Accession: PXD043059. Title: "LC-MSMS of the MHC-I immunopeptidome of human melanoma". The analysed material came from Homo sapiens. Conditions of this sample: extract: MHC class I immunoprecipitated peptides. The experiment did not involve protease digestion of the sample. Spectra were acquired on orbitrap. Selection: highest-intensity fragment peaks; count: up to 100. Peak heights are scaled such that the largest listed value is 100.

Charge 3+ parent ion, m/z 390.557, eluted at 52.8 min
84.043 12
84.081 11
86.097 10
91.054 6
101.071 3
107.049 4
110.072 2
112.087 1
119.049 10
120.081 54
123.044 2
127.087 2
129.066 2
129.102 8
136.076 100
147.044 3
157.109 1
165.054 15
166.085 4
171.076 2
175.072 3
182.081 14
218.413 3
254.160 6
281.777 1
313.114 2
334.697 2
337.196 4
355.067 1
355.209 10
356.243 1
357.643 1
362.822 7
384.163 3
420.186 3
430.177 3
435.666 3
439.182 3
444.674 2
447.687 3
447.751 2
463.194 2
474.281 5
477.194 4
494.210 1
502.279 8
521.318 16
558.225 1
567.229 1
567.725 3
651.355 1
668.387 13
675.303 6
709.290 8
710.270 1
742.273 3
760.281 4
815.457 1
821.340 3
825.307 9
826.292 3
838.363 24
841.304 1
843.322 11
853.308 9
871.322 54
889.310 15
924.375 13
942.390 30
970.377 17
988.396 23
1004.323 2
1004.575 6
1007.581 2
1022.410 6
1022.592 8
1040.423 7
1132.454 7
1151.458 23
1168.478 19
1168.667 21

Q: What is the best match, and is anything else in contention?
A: RPTFFARKF
Posterior probability: 99%

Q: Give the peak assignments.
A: 166.09 is y1 | 521.32 is y4 | 668.39 is y5 | 334.70 is y5^2 | 815.46 is y6 | 254.16 is b2 | 355.21 is b3 | 502.28 is b4 | 1004.58 is b8 | 651.36 is y5-17 | 337.20 is b3-18 | 474.28 is a4 | 84.08 is K-17 immonium | 112.09 is R-17 immonium | 120.08 is F immonium

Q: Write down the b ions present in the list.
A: b2, b3, b4 and b8.

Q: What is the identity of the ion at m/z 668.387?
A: Ion: y5. m/z: 668.387. Corresponds to the last 5 residues (FARKF), charge 1+.